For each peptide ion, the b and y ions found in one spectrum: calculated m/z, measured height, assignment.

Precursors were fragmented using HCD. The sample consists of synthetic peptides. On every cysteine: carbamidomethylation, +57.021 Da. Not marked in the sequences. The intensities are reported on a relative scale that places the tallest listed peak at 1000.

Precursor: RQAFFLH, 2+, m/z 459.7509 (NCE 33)
<pre>
156.077[1000] <y1>,
269.161[80] <y2>,
356.204[50] <b3>,
503.272[170] <b4>,
634.335[30] <y5>,
650.341[370] <b5>,
763.425[290] <b6>
</pre>

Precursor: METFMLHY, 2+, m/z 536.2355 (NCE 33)
<pre>
182.081[60] <y1>,
261.090[480] <b2>,
319.140[1000] <y2>,
355.670[20] <y5 2+>,
362.138[90] <b3>,
432.224[250] <y3>,
509.206[40] <b4>,
563.265[260] <y4>,
710.333[210] <y5>,
811.381[500] <y6>,
940.423[200] <y7>
</pre>

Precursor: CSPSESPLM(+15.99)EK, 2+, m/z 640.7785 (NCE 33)
<pre>
147.113[50] <y1>,
248.070[530] <b2>,
276.155[60] <y2>,
317.167[10] <y5 2+>,
345.123[40] <b3>,
423.191[150] <y3>,
432.155[20] <b4>,
517.247[1000] <y9 2+>,
536.275[20] <y4>,
560.763[60] <y10 2+>,
633.328[460] <y5>,
720.360[350] <y6>,
849.402[210] <y7>,
936.434[420] <y8>,
1033.487[810] <y9>,
1120.519[30] <y10>
</pre>

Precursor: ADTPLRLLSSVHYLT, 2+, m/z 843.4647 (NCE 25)
<pre>
396.213[30] <y3>,
533.272[120] <y4>,
645.862[730] <b12 2+>,
651.382[60] <y11 2+>,
699.909[30] <y12 2+>,
719.372[20] <y6>,
727.394[1000] <b13 2+>,
750.433[410] <y13 2+>,
783.936[920] <b14 2+>,
806.404[40] <y7>,
880.525[50] <b8>,
967.557[30] <b9>,
1054.589[30] <b10>,
1153.658[210] <b11>,
1290.716[40] <b12>
</pre>

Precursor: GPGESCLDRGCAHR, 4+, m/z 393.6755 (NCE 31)
<pre>
155.081[120] <b2>,
156.593[20] <y2 2+>,
175.119[200] <y1>,
192.111[10] <y3 2+>,
212.103[20] <b3>,
252.794[20] <y6 3+>,
312.178[70] <y2>,
341.146[20] <b4>,
378.688[230] <y6 2+>,
382.175[50] <y9 3+>,
383.215[60] <y3>,
411.185[30] <y10 3+>,
436.201[480] <y7 2+>,
492.743[660] <y8 2+>,
543.246[20] <y4>,
572.759[360] <y9 2+>,
600.267[70] <y5>,
616.275[1000] <y10 2+>,
680.796[20] <y11 2+>,
709.307[40] <y12 2+>
</pre>

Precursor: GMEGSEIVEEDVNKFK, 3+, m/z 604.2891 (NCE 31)
<pre>
147.113[210] <y1>,
189.069[460] <b2>,
294.181[220] <y2>,
318.112[70] <b3>,
504.753[70] <y8 2+>,
536.319[150] <y4>,
554.288[310] <y9 2+>,
610.830[250] <y10 2+>,
635.388[160] <y5>,
675.351[210] <y11 2+>,
718.867[140] <y12 2+>,
747.378[830] <y13 2+>,
750.414[150] <y6>,
811.899[1000] <y14 2+>,
879.457[270] <y7>,
1008.500[710] <y8>,
1107.568[580] <y9>,
1220.652[100] <y10>
</pre>

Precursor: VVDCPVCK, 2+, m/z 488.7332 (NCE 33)
<pre>
147.113[220] <y1>,
199.144[250] <b2>,
307.143[640] <y2>,
314.171[70] <b3>,
332.151[30] <y5 2+>,
406.212[60] <y3>,
439.199[10] <y7 2+>,
474.202[10] <b4>,
503.265[850] <y4>,
571.254[20] <b5>,
663.295[450] <y5>,
778.322[1000] <y6>,
877.391[270] <y7>
</pre>

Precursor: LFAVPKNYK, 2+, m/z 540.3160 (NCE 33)
<pre>
147.113[380] <y1>,
261.160[420] <b2>,
310.176[20] <y2>,
325.187[80] <y5 2+>,
332.197[350] <b3>,
374.721[20] <y6 2+>,
410.240[30] <y7 2+>,
424.219[140] <y3>,
483.774[160] <y8 2+>,
552.314[50] <y4>,
649.367[1000] <y5>,
748.435[180] <y6>,
819.472[430] <y7>,
966.541[90] <y8>
</pre>

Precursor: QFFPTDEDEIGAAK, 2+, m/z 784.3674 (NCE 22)
<pre>
147.113[40] <y1>,
218.150[50] <y2>,
276.134[390] <b2>,
289.187[20] <y3>,
346.208[80] <y4>,
423.203[490] <b3>,
459.293[40] <y5>,
573.270[1000] <y11 2+>,
588.335[20] <y6>,
646.804[510] <y12 2+>,
703.362[50] <y7>,
720.338[50] <y13 2+>,
736.330[10] <b6>,
832.405[80] <y8>,
947.432[70] <y9>,
1048.479[60] <y10>,
1145.532[790] <y11>,
1292.600[240] <y12>
</pre>

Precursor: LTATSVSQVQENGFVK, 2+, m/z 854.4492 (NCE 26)
<pre>
147.113[60] <y1>,
215.139[80] <b2>,
246.181[60] <y2>,
286.176[20] <b3>,
387.224[90] <b4>,
393.250[20] <y3>,
450.271[80] <y4>,
474.256[40] <b5>,
564.314[100] <y5>,
568.291[10] <y10 2+>,
573.324[70] <b6>,
617.825[20] <y11 2+>,
660.356[20] <b7>,
661.341[20] <y12 2+>,
693.357[130] <y6>,
711.865[50] <y13 2+>,
747.383[50] <y14 2+>,
788.415[30] <b8>,
797.907[20] <y15 2+>,
821.415[340] <y7>,
887.483[40] <b9>,
920.484[300] <y8>,
1015.542[10] <b10>,
1048.542[190] <y9>,
1135.574[1000] <y10>,
1144.584[10] <b11>,
1234.643[250] <y11>,
1321.675[310] <y12>,
1422.722[130] <y13>,
1493.759[90] <y14>
</pre>

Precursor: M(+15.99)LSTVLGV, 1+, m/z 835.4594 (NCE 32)
<pre>
175.108[20] <y2>,
261.127[1000] <b2>,
288.192[110] <y3>,
348.159[250] <b3>,
449.206[160] <b4>,
488.308[20] <y5>,
548.275[220] <b5>,
661.359[60] <b6>,
718.380[20] <b7>
</pre>